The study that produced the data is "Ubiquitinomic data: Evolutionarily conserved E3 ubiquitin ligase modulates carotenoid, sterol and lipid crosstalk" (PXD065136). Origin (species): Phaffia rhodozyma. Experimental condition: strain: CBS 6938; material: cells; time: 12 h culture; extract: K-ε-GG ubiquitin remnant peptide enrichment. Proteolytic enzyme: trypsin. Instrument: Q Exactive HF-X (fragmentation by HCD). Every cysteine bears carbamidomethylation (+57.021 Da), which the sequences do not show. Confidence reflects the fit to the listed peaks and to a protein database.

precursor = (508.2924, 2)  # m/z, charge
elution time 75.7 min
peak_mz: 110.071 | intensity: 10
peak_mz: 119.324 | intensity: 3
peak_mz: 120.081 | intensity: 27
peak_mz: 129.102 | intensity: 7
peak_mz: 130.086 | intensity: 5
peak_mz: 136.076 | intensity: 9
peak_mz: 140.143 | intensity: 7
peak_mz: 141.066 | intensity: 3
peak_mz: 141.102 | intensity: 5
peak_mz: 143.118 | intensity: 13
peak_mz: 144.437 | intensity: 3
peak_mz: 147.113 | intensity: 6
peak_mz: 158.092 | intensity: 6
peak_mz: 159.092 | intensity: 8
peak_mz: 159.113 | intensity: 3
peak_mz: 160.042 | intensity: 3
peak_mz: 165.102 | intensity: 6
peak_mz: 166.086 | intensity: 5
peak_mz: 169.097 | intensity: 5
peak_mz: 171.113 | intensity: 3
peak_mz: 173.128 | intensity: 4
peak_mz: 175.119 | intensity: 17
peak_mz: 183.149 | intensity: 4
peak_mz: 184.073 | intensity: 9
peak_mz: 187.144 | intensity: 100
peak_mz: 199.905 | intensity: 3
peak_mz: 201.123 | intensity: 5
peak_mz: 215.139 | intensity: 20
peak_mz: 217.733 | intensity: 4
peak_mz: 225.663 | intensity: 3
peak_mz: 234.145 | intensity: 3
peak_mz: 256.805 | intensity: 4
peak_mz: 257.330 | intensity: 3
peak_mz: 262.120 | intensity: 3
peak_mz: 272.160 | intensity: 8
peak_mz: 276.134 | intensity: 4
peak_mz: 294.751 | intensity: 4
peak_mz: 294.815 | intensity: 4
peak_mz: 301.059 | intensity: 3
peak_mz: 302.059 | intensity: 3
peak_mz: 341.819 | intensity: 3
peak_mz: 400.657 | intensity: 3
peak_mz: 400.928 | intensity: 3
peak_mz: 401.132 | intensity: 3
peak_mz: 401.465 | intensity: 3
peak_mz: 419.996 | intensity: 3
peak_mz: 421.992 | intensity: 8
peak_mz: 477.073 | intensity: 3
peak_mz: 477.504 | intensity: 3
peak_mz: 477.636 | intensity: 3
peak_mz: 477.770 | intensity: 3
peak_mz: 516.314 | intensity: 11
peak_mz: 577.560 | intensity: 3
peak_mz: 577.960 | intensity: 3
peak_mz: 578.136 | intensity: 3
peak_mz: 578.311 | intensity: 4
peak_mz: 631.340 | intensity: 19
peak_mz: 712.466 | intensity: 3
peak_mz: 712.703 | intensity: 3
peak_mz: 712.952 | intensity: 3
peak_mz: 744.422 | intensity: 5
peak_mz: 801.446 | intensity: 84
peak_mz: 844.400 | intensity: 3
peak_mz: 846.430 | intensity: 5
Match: TLGIDELVR - 99%
Monoisotopic mass: 1014.5710 Da; Precursor error: -0.7 ppm; Bonds covered: 5 of 8; Observed mass: 1014.570 Da; Residues whose order the peaks leave open: T1-L2, E6-V8
Ion assignments:
peak_mz: 110.071 | intensity: 10 | annotation: ?
peak_mz: 119.324 | intensity: 3 | annotation: ?
peak_mz: 120.081 | intensity: 27 | annotation: ?
peak_mz: 129.102 | intensity: 7 | annotation: ?
peak_mz: 130.086 | intensity: 5 | annotation: ?
peak_mz: 136.076 | intensity: 9 | annotation: ?
peak_mz: 140.143 | intensity: 7 | annotation: ?
peak_mz: 141.066 | intensity: 3 | annotation: ?
peak_mz: 141.102 | intensity: 5 | annotation: ?
peak_mz: 143.118 | intensity: 13 | annotation: int LG-CO
peak_mz: 144.437 | intensity: 3 | annotation: ?
peak_mz: 147.113 | intensity: 6 | annotation: ?
peak_mz: 158.092 | intensity: 6 | annotation: y1-NH3
peak_mz: 159.092 | intensity: 8 | annotation: ?
peak_mz: 159.113 | intensity: 3 | annotation: ?
peak_mz: 160.042 | intensity: 3 | annotation: ?
peak_mz: 165.102 | intensity: 6 | annotation: ?
peak_mz: 166.086 | intensity: 5 | annotation: ?
peak_mz: 169.097 | intensity: 5 | annotation: ?
peak_mz: 171.113 | intensity: 3 | annotation: int LG
peak_mz: 173.128 | intensity: 4 | annotation: ?
peak_mz: 175.119 | intensity: 17 | annotation: y1
peak_mz: 183.149 | intensity: 4 | annotation: ?
peak_mz: 184.073 | intensity: 9 | annotation: ?
peak_mz: 187.144 | intensity: 100 | annotation: a2
peak_mz: 199.905 | intensity: 3 | annotation: ?
peak_mz: 201.123 | intensity: 5 | annotation: ?
peak_mz: 215.139 | intensity: 20 | annotation: b2
peak_mz: 217.733 | intensity: 4 | annotation: ?
peak_mz: 225.663 | intensity: 3 | annotation: ?
peak_mz: 234.145 | intensity: 3 | annotation: ?
peak_mz: 256.805 | intensity: 4 | annotation: ?
peak_mz: 257.330 | intensity: 3 | annotation: ?
peak_mz: 262.120 | intensity: 3 | annotation: ?
peak_mz: 272.160 | intensity: 8 | annotation: b3
peak_mz: 276.134 | intensity: 4 | annotation: ?
peak_mz: 294.751 | intensity: 4 | annotation: ?
peak_mz: 294.815 | intensity: 4 | annotation: ?
peak_mz: 301.059 | intensity: 3 | annotation: ?
peak_mz: 302.059 | intensity: 3 | annotation: ?
peak_mz: 341.819 | intensity: 3 | annotation: ?
peak_mz: 400.657 | intensity: 3 | annotation: ?
peak_mz: 400.928 | intensity: 3 | annotation: ?
peak_mz: 401.132 | intensity: 3 | annotation: ?
peak_mz: 401.465 | intensity: 3 | annotation: ?
peak_mz: 419.996 | intensity: 3 | annotation: ?
peak_mz: 421.992 | intensity: 8 | annotation: ?
peak_mz: 477.073 | intensity: 3 | annotation: ?
peak_mz: 477.504 | intensity: 3 | annotation: ?
peak_mz: 477.636 | intensity: 3 | annotation: ?
peak_mz: 477.770 | intensity: 3 | annotation: ?
peak_mz: 516.314 | intensity: 11 | annotation: y4
peak_mz: 577.560 | intensity: 3 | annotation: ?
peak_mz: 577.960 | intensity: 3 | annotation: ?
peak_mz: 578.136 | intensity: 3 | annotation: ?
peak_mz: 578.311 | intensity: 4 | annotation: ?
peak_mz: 631.340 | intensity: 19 | annotation: y5
peak_mz: 712.466 | intensity: 3 | annotation: ?
peak_mz: 712.703 | intensity: 3 | annotation: ?
peak_mz: 712.952 | intensity: 3 | annotation: ?
peak_mz: 744.422 | intensity: 5 | annotation: y6
peak_mz: 801.446 | intensity: 84 | annotation: y7
peak_mz: 844.400 | intensity: 3 | annotation: ?
peak_mz: 846.430 | intensity: 5 | annotation: ?